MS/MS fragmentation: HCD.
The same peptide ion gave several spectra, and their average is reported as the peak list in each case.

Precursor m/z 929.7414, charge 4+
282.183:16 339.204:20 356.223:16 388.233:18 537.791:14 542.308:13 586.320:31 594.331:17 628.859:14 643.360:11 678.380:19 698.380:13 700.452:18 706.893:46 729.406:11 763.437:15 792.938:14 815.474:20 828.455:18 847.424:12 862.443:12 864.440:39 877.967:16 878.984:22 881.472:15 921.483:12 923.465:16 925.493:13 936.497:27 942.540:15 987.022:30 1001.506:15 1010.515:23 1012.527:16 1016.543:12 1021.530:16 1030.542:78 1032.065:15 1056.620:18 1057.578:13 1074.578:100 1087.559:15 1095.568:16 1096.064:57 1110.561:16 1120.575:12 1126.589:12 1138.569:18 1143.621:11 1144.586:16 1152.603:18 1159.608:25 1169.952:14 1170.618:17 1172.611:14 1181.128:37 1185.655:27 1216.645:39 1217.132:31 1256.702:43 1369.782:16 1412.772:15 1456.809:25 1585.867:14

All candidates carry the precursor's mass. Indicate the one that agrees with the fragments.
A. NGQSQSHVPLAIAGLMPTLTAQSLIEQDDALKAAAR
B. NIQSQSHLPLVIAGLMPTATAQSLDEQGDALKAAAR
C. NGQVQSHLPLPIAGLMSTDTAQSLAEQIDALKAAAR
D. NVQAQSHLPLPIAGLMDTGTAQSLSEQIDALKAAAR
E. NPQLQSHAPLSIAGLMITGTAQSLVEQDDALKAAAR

NGQVQSHLPLPIAGLMSTDTAQSLAEQIDALKAAAR, labeled C.

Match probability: 0.99
Fragment assignments:
1074.578: b(10)
1030.542: y(20)++
1096.064: y(21)++
706.893: b(14)++
1256.702: y(12)
1216.645: y(24)++
864.440: b(8)
1181.128: y(23)++
586.320: b(11)++
1217.132: y(24)++ isotope
987.022: y(19)++
936.497: y(18)++
1185.655: y(11)
1456.809: y(14)
878.984: y(17)++
815.474: y(8)
339.204: int. PIAG
678.380: b(13)++
388.233: y(4)
1056.620: y(10)
700.452: y(7)
1152.603: y(22)++
828.455: y(16)++
282.183: int. PIA
1021.530: y(20)-H2O++
1369.782: y(13)
881.472: y(26)+++
763.437: b(15)++
1087.559: y(21)-NH3++
1412.772: b(14)
628.859: y(12)++
1172.611: y(23)-NH3++
792.938: y(15)++
537.791: b(10)++
698.380: b(14)-NH3++
925.493: prec-NH3++++
847.424: b(8)-NH3
1143.621: y(22)-H2O++